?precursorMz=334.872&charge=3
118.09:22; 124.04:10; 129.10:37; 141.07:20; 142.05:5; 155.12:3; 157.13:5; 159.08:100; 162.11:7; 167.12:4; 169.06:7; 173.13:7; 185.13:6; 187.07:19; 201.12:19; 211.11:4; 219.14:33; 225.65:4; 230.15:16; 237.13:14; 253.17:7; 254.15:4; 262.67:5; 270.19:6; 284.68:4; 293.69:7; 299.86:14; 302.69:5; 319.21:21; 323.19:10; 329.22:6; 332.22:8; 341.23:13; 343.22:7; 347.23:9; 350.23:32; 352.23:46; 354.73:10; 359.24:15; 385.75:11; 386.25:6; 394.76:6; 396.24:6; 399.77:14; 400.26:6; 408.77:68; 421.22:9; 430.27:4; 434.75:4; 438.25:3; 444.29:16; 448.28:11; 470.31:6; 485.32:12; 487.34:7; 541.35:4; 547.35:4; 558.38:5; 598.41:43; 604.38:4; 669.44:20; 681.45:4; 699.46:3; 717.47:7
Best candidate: DAIRVTKTV
Estimated confidence: secure, 99%
Theoretical neutral mass: 1001.5869 Da | Share of listed intensity explained: 51% | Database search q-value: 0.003 | Protein: WD repeat-containing protein 11 (WDR11, Q9BZH6) | Protein's organism: Homo sapiens | Residues the ladder does not order: none
Assigned peaks:
- 118.09: y1
- 219.14: y2
- 347.23: y3
- 448.28: y4
- 547.35: y5
- 352.23: y6²⁺
- 408.77: y7²⁺
- 444.29: y8²⁺
- 187.07: b2
- 201.12: y2-H2O
- 430.27: y4-H2O
- 343.22: y6-H2O²⁺
- 399.77: y7-H2O²⁺
- 169.06: b2-H2O
- 438.25: b4-H2O
- 434.75: b8-NH3²⁺
- 159.08: a2
- 157.13: int AI-CO
- 185.13: int AI
- 230.15: int TK
- 270.19: int IR
- 470.31: int IRVT
- 485.32: int RVTK

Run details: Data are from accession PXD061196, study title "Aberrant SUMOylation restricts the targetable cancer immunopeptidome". Source species: Homo sapiens. The study asks how aberrant SUMOylation shapes the HLA class-I immunopeptidome of lymphoma and other cancer cells. A panel of lymphoma cell lines was profiled by HLA-I ligandomics, and selected lines were treated with the SUMOylation inhibitor subasumstat (TAK-981), IFN-gamma or both. This deposit holds a single HLA class-I ligand run from one untreated panel cell line. Sample conditions: strain: Karpas-1106P; material: cells (cell line); health: primary mediastinal large B-cell lymphoma; extract: HLA class-I bound peptides (W6/32 immunopurification). Take into account that no protease digestion was applied to these peptides. Acquisition details: instrument Q Exactive, fragmentation HCD.